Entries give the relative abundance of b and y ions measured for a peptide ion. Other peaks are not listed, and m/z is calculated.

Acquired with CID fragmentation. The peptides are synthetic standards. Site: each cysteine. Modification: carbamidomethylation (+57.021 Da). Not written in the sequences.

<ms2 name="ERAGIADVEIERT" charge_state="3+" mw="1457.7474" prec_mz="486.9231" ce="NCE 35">
<MZ>941.469 812.426 746.404 713.358 670.352 665.360 647.336 598.331 592.301 587.309 527.294 518.293 471.238 466.738 431.219 414.210 406.717 405.209 373.706 357.188 324.172 299.669 286.151 276.167 259.650</MZ>
<i>180 250 60 270 400 20 640 90 50 10 210 1000 690 40 50 30 510 600 150 200 80 20 20 160 130</i>
<ion>"b9" "b8" "y6" "b7" "b12^2" "y12^2" "y5" "b6" "b11^2" "y11^2" "b5" "y4" "b9^2" "y8^2" "y7^2" "b4" "b8^2" "y3" "y6^2" "b3" "y5^2" "b6^2" "b2" "y2" "y4^2"</ion>
</ms2>

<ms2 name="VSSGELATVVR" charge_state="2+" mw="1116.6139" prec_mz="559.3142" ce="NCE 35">
<MZ>1018.553 943.509 931.521 844.489 787.467 745.373 658.425 644.325 573.288 545.341 509.780 474.303 466.264 460.204 394.237 373.256 331.161 329.716 274.187 273.174 187.108 175.119</MZ>
<i>96 123 493 274 164 68 562 164 151 1000 260 521 192 178 41 178 27 41 233 68 151 301</i>
<ion>"y10" "b10" "y9" "y8" "y7" "b8" "y6" "b7" "b6" "y5" "y10^2" "y4" "y9^2" "b5" "y7^2" "y3" "b4" "y6^2" "y2" "y5^2" "b2" "y1"</ion>
</ms2>

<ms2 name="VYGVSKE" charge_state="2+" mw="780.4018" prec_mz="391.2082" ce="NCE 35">
<MZ>682.341 634.356 519.277 462.256 419.229 363.187 341.674 320.160 263.139 148.060</MZ>
<i>80 50 1000 30 40 80 30 40 440 20</i>
<ion>"y6" "b6" "y5" "y4" "b4" "y3" "y6^2" "b3" "b2" "y1"</ion>
</ms2>

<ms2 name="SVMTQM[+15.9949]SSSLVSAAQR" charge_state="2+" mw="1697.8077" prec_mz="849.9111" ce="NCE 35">
<MZ>1524.703 1396.645 1381.674 1325.608 1280.626 1254.570 1167.538 1152.568 1068.470 1005.532 955.386 918.500 868.354 831.468 806.395 781.322 756.861 744.436 694.290 691.341 640.817 631.352 576.788 532.284 445.252 419.196 374.215 318.148 303.178</MZ>
<i>32 48 32 111 63 79 302 159 79 190 48 175 16 810 16 32 190 159 95 175 63 333 32 1000 206 32 444 32 63</i>
<ion>"b15" "b14" "y13" "b13" "y12" "b12" "b11" "y11" "b10" "y10" "b9" "y9" "b8" "y8" "y15^2" "b7" "y14^2" "y7" "b6" "y13^2" "y12^2" "y6" "y11^2" "y5" "y4" "b4" "y3" "b3" "y2"</ion>
</ms2>

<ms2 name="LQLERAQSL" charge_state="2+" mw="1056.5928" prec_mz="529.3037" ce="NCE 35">
<MZ>944.516 926.505 839.473 816.457 711.415 703.373 640.378 574.331 484.277 472.762 463.756 420.240 418.230 408.732 356.211 355.234 347.193 242.150 219.134</MZ>
<i>20 20 430 1000 90 240 90 90 60 230 430 120 50 80 50 120 30 460 210</i>
<ion>"y8" "b8" "b7" "y7" "b6" "y6" "b5" "y5" "b4" "y8^2" "b8^2" "b7^2" "y4" "y7^2" "b6^2" "b3" "y3" "b2" "y2"</ion>
</ms2>

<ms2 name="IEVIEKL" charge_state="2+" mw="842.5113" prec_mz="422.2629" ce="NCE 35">
<MZ>730.435 712.424 601.392 584.329 502.324 455.286 389.239 365.721 356.716 342.202 301.200 260.197 243.134 132.102</MZ>
<i>60 170 1000 70 270 30 100 60 130 220 10 40 710 60</i>
<ion>"y6" "b6" "y5" "b5" "y4" "b4" "y3" "y6^2" "b6^2" "b3" "y5^2" "y2" "b2" "y1"</ion>
</ms2>

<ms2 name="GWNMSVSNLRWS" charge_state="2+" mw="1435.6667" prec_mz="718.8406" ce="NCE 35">
<MZ>1193.573 1145.552 1079.530 989.451 948.490 876.367 861.458 762.324 690.330 675.357 666.319 597.290 576.224 573.280 561.314 540.269 489.191 474.749 448.230 431.233 358.151 292.129 244.108</MZ>
<i>99 690 155 211 493 56 324 1000 620 394 774 85 380 127 253 56 85 42 479 56 127 197 56</i>
<ion>"y10" "b10" "y9" "b9" "y8" "b8" "y7" "b7" "y11^2" "y5" "b11^2" "y10^2" "b5" "b10^2" "y4" "y9^2" "b4" "y8^2" "y3" "y7^2" "b3" "y2" "b2"</ion>
</ms2>

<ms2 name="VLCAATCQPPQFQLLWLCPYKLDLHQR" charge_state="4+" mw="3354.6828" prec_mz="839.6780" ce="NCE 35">
<MZ>1290.681 1226.566 1178.125 1129.599 1065.569 1048.517 995.174 992.035 971.495 928.006 914.133 904.402 871.464 814.922 785.753 776.343 721.882 665.340 616.312 585.325 553.320 515.265 373.190</MZ>
<i>91 1000 318 91 273 409 455 227 500 318 455 364 455 545 91 91 182 182 91 45 45 91 91</i>
<ion>"y20^2" "b11" "y18^2" "y17^2" "y16^2" "y25^3" "y24^3" "y15^2" "y23^3" "y14^2" "y21^3" "b8" "y13^2" "y12^2" "y18^3" "b7" "y11^2" "y10^2" "b6" "y9^2" "y4" "b5" "b3"</ion>
</ms2>

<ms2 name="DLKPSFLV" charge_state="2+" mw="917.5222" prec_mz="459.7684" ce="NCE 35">
<MZ>801.451 690.419 688.366 562.324 401.229 378.239 357.213 345.713 344.687 231.170 229.118</MZ>
<i>1000 340 370 310 780 20 130 30 20 100 120</i>
<ion>"b7" "y6" "b6" "y5" "b7^2" "y3" "b3" "y6^2" "b6^2" "y2" "b2"</ion>
</ms2>

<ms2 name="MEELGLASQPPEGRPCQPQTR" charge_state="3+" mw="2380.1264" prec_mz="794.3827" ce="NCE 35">
<MZ>1125.550 1061.029 996.508 959.450 940.935 939.966 911.455 886.420 854.913 831.392 819.394 775.878 748.364 744.360 711.849 673.323 663.323 560.238 550.275 503.217 395.187 390.133 261.090</MZ>
<i>10 90 100 170 250 390 120 10 410 30 400 140 10 80 1000 50 20 10 30 30 10 40 20</i>
<ion>"y20^2" "y19^2" "y18^2" "b9" "b17^2" "y17^2" "y16^2" "y7" "y15^2" "b8" "y14^2" "y13^2" "b14^2" "b7" "y12^2" "b6" "y11^2" "b5" "y9^2" "b4" "y6^2" "b3" "b2"</ion>
</ms2>

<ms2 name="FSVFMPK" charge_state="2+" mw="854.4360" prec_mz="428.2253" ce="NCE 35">
<MZ>709.338 708.375 621.343 612.285 522.274 481.245 375.206 354.691 334.176 311.175 244.166 235.108 147.113</MZ>
<i>90 280 1000 50 530 30 110 30 30 50 120 360 20</i>
<ion>"b6" "y6" "y5" "b5" "y4" "b4" "y3" "y6^2" "b3" "y5^2" "y2" "b2" "y1"</ion>
</ms2>

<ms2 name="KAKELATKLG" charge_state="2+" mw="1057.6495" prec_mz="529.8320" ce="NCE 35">
<MZ>930.562 870.541 859.525 742.446 731.430 641.398 602.387 570.361 492.316 489.303 465.785 457.277 435.774 430.266 418.266 328.234 317.218 301.697 200.139 189.123</MZ>
<i>120 90 60 140 40 50 50 30 1000 50 60 50 390 60 50 30 90 10 20 20</i>
<ion>"y9" "b8" "y8" "b7" "y7" "b6" "y6" "b5" "b9^2" "y5" "y9^2" "b4" "b8^2" "y8^2" "y4" "b3" "y3" "y6^2" "b2" "y2"</ion>
</ms2>

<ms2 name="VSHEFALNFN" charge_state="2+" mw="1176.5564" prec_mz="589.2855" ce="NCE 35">
<MZ>1045.510 898.442 854.404 784.399 725.362 671.315 600.278 578.293 539.751 523.259 507.256 453.209 449.725 394.172 324.167 280.129</MZ>
<i>660 890 40 1000 60 360 130 130 40 830 210 90 60 350 30 430</i>
<ion>"b9" "b8" "y7" "b7" "y6" "b6" "b5" "y5" "y9^2" "b9^2" "y4" "b4" "b8^2" "y3" "b3" "y2"</ion>
</ms2>